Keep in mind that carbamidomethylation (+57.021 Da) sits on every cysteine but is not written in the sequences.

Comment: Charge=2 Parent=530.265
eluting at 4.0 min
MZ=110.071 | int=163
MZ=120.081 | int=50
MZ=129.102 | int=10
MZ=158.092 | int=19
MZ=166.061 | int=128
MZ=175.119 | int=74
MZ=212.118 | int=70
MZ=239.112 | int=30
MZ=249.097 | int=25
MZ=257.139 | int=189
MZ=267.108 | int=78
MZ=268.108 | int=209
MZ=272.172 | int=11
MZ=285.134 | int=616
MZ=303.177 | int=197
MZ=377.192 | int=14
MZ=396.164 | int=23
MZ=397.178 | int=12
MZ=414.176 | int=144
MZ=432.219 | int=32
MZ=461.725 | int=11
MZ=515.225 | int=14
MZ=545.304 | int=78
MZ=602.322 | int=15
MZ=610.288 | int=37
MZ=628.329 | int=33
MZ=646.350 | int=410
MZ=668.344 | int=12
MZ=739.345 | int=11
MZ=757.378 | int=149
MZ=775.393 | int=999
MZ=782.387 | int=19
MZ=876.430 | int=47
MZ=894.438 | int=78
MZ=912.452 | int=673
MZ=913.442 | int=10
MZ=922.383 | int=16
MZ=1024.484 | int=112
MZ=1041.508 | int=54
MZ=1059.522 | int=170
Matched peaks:
175.119 y1
303.177 y2
432.219 y3
545.304 y4
646.350 y5
775.393 y6
912.452 y7
285.134 b2
414.176 b3
515.225 b4
158.092 y1-NH3
757.378 y6-H2O
894.438 y7-H2O
396.164 b3-H2O
739.345 b6-H2O
257.139 a2
1059.522 precursor
239.112 HE-CO internal
249.097 HE-H2O internal
267.108 HE internal
110.071 immonium H
120.081 immonium F
Peptide matches:
- FHETLEQR - 99%
Molecular formula: C46H70N14O15 | Calculated monoisotopic mass: 1058.5145 Da | Share of listed intensity explained: 84% | Cleavages seen: 7 of 7 | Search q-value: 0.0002 | Precursor neutral mass: 1058.515 Da | Order not shown by the fragments: none

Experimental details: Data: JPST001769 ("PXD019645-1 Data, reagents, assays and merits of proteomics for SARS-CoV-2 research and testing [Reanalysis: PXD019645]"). The peptides come from proteins digested with trypsin. Acquired on Orbitrap Fusion Lumos.